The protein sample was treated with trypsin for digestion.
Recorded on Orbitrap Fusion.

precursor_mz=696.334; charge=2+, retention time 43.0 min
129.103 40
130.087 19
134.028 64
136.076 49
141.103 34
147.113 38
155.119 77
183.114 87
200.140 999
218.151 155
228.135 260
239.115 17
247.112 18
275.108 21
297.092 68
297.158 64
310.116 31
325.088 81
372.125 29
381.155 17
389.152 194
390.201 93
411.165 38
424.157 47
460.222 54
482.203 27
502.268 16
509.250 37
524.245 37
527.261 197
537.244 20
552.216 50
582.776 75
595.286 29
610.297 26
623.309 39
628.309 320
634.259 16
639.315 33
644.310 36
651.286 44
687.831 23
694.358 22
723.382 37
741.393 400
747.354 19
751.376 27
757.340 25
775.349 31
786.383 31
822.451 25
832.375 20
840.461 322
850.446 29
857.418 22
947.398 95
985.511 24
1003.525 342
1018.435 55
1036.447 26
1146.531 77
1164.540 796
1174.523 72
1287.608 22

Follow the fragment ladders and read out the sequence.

With a charge of 2+, the precursor at m/z 696.334 amounts to 1390.653 Da as a neutral molecule.

y series, read from the C-terminus, starting from water plus a proton (19.018):
y1 147.113: +128.095 = K
y2 218.151: +71.038 = A
y4 390.201: +172.050 = a gap (could be D + G, in either order)
y5 527.261: +137.060 = H
y6 628.309: +101.048 = T
y7 741.393: +113.084 = L/I
y8 840.461: +99.068 = V
y9 1003.525: +163.064 = Y
y10 1164.540: +161.015 = C(+58.01)
Mass difference, last y ion to MH+: 227.12 = a gap (could be A + R, or L/I + N, or Q + V, in either order)

b ions read from the N-terminal end; the starting point is a proton (1.007):
b2 228.135: +227.128 = a gap (could be A + R, or L/I + N, or Q + V, in either order)
b3 389.152: +161.017 = C(+58.01)
b4 552.216: +163.064 = Y
b5 651.286: +99.070 = V
b ion 1174.523: +523.237 = a gap that this step does not resolve
MH+ less water exceeds the last b ion by 199.13, corresponding to a gap (could be A + K, in either order)

Reading, N- to C-terminus: [227.128]C[Carboxymethyl]YVLTH[172.050]AK (unresolved stretches are given as masses). L = Leu or Ile.

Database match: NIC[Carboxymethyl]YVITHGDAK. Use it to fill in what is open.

Gap 227.128 -> NI (227.127)
Gap 172.050 -> GD (172.048)
Total: 1390.655 Da calculated, 1390.653 Da from the precursor.

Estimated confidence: 0.99
Matched peaks: y1-H2O = 129.103 | y1-NH3 = 130.087 | imm Y = 136.076 | y1 = 147.113 | a2 = 200.140 | y2 = 218.151 | b2 = 228.135 | internal-TH = 239.115 | internal-IC[Carboxymethyl]-CO = 247.112 | internal-IC[Carboxymethyl] = 275.108 | internal-C[Carboxymethyl]Y-CO = 297.092 | internal-HGD = 310.116 | internal-C[Carboxymethyl]Y = 325.088 | b3-NH3 = 372.125 | internal-HGDA = 381.155 | b3 = 389.152 | y4 = 390.201 | internal-THGD = 411.165 | internal-C[Carboxymethyl]YV = 424.157 | y9++ = 502.268 | y5-H2O = 509.250 | y5 = 527.261 | internal-IC[Carboxymethyl]YV = 537.244 | b4 = 552.216 | y10++ = 582.776 | y6-H2O = 610.297 | y6 = 628.309 | b5-NH3 = 634.259 | y11++ = 639.315 | b5 = 651.286 | precursor-NH3++ = 687.831 | y7-H2O = 723.382 | y7 = 741.393 | y8-H2O = 822.451 | y8 = 840.461 | y9-H2O = 985.511 | y9 = 1003.525 | y10-H2O = 1146.531 | y10 = 1164.540 | b10 = 1174.523